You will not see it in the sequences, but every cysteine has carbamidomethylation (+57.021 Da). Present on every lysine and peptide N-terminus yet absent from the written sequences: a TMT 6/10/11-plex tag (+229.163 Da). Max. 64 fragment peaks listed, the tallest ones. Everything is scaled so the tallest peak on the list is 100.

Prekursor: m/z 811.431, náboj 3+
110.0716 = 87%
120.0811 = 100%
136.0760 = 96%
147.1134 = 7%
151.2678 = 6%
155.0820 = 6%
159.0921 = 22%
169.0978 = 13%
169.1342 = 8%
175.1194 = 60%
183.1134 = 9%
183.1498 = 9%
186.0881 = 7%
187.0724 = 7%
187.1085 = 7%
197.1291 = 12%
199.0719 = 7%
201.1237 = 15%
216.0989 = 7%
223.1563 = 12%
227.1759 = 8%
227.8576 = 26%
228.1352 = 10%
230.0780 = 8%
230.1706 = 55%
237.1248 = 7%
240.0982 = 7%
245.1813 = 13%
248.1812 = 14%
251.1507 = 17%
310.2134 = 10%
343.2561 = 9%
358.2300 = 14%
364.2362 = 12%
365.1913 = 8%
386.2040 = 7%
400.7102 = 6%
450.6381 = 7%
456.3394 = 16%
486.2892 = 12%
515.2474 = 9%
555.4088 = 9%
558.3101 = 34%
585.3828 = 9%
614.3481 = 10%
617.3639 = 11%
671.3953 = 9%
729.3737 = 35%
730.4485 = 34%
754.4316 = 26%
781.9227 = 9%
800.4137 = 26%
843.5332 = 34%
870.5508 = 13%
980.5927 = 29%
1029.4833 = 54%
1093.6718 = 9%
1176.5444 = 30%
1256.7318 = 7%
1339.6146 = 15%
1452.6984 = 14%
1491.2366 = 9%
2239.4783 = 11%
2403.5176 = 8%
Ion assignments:
110.07,H immonium
120.08,F immonium
136.08,Y immonium
175.12,y1
186.09,internal AN
187.07,internal DA
223.16,internal LH-CO
227.18,internal LL
230.08,internal ND
230.17,cleaved tag
251.15,internal LH
358.23,b1
364.24,internal LHL
386.20,y3-NH3
486.29,b2
614.35,b3
617.36,y5
729.37,b4
730.45,y6
800.41,b5
843.53,y7
980.59,y8
1029.48,b7
1093.67,y9
1176.54,b8
1256.73,y10
1339.61,b9
1452.70,b10
Sequence: QQQDANDFYLHLLTLLDR [0.99]
Mods: only the fixed ones
Elemental formula: C106[13C]4H171N28[15N]O33
Calculated mass: 2431.2699 Da
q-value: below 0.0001
From protein: Ubiquitin carboxyl-terminal hydrolase (Usp5, Q9VZU7)
Taxon: Drosophila melanogaster
Order not shown by the fragments: N6-D7, T14-D17

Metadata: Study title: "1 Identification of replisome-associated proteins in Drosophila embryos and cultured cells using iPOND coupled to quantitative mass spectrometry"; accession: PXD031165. The sample was prepared from Drosophila melanogaster. Conditions of this sample: extract: iPOND streptavidin pull-down of EdU-labelled nascent chromatin; multiplexed conditions: EdU pulse and thymidine chase replicates. Digested with trypsin. Fragmented using HCD.